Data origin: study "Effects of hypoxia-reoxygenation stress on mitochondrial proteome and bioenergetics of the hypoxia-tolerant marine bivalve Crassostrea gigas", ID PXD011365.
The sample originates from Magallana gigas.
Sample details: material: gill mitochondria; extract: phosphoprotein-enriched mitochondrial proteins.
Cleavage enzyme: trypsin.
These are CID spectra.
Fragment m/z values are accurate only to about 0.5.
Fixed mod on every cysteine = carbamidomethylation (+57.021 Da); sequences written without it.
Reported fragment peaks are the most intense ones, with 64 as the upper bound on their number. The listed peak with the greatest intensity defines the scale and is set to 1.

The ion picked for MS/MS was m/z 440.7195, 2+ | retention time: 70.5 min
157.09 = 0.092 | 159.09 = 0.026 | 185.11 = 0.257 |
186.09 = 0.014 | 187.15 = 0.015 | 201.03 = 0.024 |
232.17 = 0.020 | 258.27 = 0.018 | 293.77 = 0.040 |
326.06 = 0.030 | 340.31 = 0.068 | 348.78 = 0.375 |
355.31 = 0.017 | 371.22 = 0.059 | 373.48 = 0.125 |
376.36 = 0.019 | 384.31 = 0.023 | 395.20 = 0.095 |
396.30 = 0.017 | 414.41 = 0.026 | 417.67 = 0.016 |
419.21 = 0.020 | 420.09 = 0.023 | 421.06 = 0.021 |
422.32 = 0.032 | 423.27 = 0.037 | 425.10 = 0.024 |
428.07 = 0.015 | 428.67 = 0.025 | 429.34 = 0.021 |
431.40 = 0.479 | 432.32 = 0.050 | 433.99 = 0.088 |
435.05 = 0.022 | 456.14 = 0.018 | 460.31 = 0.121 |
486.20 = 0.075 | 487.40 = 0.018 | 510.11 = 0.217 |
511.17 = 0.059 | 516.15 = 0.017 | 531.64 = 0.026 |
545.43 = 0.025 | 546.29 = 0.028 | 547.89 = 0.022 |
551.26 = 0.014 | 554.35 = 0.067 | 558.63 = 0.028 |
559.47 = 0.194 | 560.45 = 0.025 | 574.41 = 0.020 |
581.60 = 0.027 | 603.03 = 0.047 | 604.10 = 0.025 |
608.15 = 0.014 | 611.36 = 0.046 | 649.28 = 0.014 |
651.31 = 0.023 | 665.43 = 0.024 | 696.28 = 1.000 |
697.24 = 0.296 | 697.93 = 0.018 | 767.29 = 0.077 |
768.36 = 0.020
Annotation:
696.28: y5
431.40: prec-H2O++
348.78: y5++
697.24: y5 isotope
185.11: b2
510.11: y4
395.20: y3
157.09: a2 or y1-H2O
767.29: y6
486.20: b4
371.22: b3
511.17: y4 isotope
159.09: imm(W)
232.17: y2
768.36: y6 isotope
396.30: y3 isotope
649.28: b5
Hits:
* LAWDYGR: very strong, 99%
PTMs: none
Precursor error: +0.6 ppm
Bond coverage: 5 of 6
Order not shown by the fragments: G6-R7